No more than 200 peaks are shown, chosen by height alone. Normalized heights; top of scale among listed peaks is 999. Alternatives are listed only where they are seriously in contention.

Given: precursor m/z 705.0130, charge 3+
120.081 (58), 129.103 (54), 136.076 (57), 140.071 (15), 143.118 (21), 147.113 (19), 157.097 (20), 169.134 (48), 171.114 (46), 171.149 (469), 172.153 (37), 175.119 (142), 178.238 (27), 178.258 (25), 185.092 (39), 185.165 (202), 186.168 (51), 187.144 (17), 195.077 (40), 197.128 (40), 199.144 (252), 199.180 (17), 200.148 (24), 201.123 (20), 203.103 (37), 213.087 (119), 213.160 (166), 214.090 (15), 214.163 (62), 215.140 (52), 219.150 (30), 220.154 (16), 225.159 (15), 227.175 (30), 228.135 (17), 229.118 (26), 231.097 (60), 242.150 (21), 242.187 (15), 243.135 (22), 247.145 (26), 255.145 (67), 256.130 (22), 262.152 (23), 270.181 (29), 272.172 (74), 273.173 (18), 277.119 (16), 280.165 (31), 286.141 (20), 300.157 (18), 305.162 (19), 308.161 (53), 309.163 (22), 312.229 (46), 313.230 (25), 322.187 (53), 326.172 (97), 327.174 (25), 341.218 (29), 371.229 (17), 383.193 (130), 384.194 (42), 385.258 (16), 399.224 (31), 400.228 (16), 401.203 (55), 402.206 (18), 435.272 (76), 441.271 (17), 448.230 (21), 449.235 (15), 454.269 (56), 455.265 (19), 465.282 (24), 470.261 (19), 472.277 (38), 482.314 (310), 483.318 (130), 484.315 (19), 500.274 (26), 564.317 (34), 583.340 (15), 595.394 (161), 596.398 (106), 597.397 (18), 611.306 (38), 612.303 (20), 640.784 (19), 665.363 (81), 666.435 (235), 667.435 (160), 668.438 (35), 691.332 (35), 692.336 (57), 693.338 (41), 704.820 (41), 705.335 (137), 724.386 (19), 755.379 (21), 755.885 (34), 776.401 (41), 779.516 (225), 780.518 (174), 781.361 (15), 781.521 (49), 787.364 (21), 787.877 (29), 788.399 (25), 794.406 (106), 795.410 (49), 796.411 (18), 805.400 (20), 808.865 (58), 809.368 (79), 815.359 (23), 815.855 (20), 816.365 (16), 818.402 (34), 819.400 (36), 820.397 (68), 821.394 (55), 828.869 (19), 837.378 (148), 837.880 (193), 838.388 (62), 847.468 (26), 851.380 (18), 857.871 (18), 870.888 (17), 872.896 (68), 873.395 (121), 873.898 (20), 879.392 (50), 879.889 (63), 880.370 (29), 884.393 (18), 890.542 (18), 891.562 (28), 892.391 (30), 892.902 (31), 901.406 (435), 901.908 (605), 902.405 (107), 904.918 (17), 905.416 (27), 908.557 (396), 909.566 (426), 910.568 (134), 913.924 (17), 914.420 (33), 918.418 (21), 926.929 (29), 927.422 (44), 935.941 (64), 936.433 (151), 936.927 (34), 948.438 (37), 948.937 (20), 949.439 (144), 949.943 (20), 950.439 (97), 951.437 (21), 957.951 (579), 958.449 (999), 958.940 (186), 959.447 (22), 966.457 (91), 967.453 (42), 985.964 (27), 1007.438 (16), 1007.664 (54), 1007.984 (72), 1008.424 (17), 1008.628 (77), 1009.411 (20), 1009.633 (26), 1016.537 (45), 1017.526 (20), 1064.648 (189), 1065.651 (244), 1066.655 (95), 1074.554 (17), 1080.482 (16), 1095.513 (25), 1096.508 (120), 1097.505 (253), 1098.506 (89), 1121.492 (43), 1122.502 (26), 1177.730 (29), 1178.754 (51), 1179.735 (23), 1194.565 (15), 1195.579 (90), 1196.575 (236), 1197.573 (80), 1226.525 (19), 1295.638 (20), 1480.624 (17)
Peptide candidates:
#1 VVLGAGPTAVEMGDETELFR and a sodium ion in place of a proton (+21.982 Da), position not fixed by the fragments - 90%
Protein: Corrinoid/iron-sulfur protein large subunit (acsC, Q07340); Taxon: Moorella thermoacetica; Precursor neutral mass: 2112.017 Da
Assigned peaks: 958.449 is y(18)++ isotope, 901.908 is y(17)++ isotope, 957.951 is y(18)++, 171.149 is a(2)+, 901.406 is y(17)++, 1097.505 is y(9)+, 199.144 is b(2)+, 837.880 is y(15)++ isotope, 837.378 is y(15)++, 175.119 is y(1)+, 873.395 is y(16)++ isotope, 902.405 is y(17)++ 2nd isotope, 794.406 is y(6)+, 966.457 is y(8)+, 1098.506 is y(9)+ isotope, 665.363 is y(5)+, 809.368 is y(14)++ isotope, 435.272 is y(3)+, 872.896 is y(16)++, 838.388 is y(15)++ 2nd isotope, 120.081 is immonium F, 808.865 is y(14)++, 322.187 is y(2)+, 795.410 is y(6)+ isotope, 312.229 is b(3)+, 1016.537 is b(11)+, 967.453 is y(8)+ isotope, 776.401 is y(6)-H2O+, 948.438 is y(8)-H2O+, 172.153 is a(2)+ isotope, 564.317 is y(4)+, 270.181 is internal VLG, 341.218 is internal VLGA, 200.148 is b(2)+ isotope, 256.130 is internal GPT, 242.150 is internal LGA, 873.898 is y(16)++ 2nd isotope, 828.869 is y(15)-NH3++, 305.162 is y(2)-NH3+, 796.411 is y(6)+ 2nd isotope

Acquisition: The biological material was derived from Moorella thermoacetica ATCC 39073. Experimental condition: strain: ATCC 39073. The protein sample was treated with trypsin for digestion. Setup: Orbitrap Fusion Lumos, HCD.